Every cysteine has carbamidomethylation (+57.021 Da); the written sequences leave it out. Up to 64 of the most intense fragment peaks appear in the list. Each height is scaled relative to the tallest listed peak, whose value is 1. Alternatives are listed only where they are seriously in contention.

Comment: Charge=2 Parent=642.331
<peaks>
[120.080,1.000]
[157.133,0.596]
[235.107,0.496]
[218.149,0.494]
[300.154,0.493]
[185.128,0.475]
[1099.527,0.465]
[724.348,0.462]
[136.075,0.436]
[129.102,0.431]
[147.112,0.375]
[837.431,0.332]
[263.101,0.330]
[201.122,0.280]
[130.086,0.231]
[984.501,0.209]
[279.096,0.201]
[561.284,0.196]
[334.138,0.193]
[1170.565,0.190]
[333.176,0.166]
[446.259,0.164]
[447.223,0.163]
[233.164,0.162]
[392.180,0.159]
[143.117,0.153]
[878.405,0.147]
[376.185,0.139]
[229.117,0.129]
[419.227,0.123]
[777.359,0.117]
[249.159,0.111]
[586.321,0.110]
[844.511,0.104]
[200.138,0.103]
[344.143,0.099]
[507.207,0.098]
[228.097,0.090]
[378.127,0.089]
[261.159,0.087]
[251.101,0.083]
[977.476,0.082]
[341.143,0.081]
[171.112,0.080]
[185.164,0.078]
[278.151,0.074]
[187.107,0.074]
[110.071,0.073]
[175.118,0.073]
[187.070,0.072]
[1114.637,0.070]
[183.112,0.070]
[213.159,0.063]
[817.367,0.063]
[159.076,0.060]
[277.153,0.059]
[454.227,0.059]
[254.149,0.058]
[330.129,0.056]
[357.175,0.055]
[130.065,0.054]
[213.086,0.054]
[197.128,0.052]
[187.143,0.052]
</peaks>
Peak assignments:
y1	147.112
y2	218.149
y3	333.176
y4	446.259
y5	561.284
y6	724.348
y7	837.431
y8	984.501
y9	1099.527
y10	1170.565
b2	185.128
b3	300.154
b4	447.223
y1-H2O	129.102
y1-NH3	130.086
y2-H2O	200.138
y2-NH3	201.122
a2	157.133
a4	419.227
internal-AD-CO	159.076
internal-AD	187.070
internal-DL	229.117
internal-FL-CO	233.164
internal-DF-CO	235.107
internal-LY-CO	249.159
internal-YD-CO	251.101
internal-FL	261.159
internal-DF	263.101
internal-LY	277.153
internal-YD	279.096
internal-ADF	334.138
internal-DLD	344.143
internal-DFL	376.185
internal-LYD	392.180
internal-YDLD	507.207
imm. F	120.080
imm. Y	136.075
Best match: IADFLYDLDAK
Certainty: 99%
Chemical formula: C60H90N12O19; Share of listed intensity explained: 82%; Protein: Translin (Bm9296, A0A4E9EWK2); Residues: 204-214; Observed mass: 1282.647 Da; Order not fixed by the main ion series: none

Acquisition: Origin (species): Brugia malayi. Conditions of this sample: material: microfilariae; time: microfilariae; treatment: PNGase F deglycosylation in 18O water; extract: total tryptic peptides (no enrichment). Digest: trypsin. These are HCD spectra acquired on Q Exactive.